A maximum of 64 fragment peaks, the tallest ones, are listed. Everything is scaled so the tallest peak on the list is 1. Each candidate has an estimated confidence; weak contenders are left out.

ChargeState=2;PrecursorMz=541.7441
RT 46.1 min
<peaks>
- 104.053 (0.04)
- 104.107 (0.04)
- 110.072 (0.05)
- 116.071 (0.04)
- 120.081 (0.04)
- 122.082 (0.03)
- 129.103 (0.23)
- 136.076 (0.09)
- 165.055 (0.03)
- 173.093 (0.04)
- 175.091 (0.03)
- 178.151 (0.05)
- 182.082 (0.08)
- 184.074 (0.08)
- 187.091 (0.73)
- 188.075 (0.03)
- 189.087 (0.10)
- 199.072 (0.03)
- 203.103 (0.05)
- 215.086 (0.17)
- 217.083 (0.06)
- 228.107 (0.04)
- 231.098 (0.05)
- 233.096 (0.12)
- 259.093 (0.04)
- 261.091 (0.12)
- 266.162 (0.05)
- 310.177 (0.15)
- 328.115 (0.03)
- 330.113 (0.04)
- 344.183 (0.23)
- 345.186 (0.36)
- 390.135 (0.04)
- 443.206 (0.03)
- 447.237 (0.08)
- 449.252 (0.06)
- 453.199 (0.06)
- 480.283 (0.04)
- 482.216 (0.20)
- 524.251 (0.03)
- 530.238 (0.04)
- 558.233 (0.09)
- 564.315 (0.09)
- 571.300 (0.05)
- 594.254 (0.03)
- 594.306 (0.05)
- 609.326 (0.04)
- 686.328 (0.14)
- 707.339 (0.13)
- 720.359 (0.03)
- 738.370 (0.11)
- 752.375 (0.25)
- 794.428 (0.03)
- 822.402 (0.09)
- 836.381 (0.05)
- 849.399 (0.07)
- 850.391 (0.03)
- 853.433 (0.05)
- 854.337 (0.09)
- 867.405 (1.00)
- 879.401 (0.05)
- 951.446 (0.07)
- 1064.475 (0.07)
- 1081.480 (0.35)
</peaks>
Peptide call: MEEEPTHLP
Probability: 90%
Formula: C46H71N11O17S | Monoisotopic mass: 1081.4750 Da | Explained intensity: 12% | Bond coverage: 6 of 8 | Source protein: ATP-binding cassette sub-family A member 2 (ABCA2, Q9BZC7) | Protein positions: 979-987 | Species: Homo sapiens | Neutral mass: 1081.474 Da | Order not fixed by the main ion series: P5-H7
Assigned peaks:
261.091	b2
233.096	a2
564.315	y5
822.402	y7
854.337	b7
951.446	y8
449.252	y4-H2O
110.072	imm. H
104.053	imm. M
116.071	y1
390.135	b3

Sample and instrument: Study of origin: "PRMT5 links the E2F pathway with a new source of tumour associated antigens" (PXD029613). The sample was obtained from Homo sapiens. Recorded for this sample: strain: HCT116; material: colon cancer cells. No protease step here; the peptides were measured undigested. For these measurements the instrument was Orbitrap Fusion Lumos.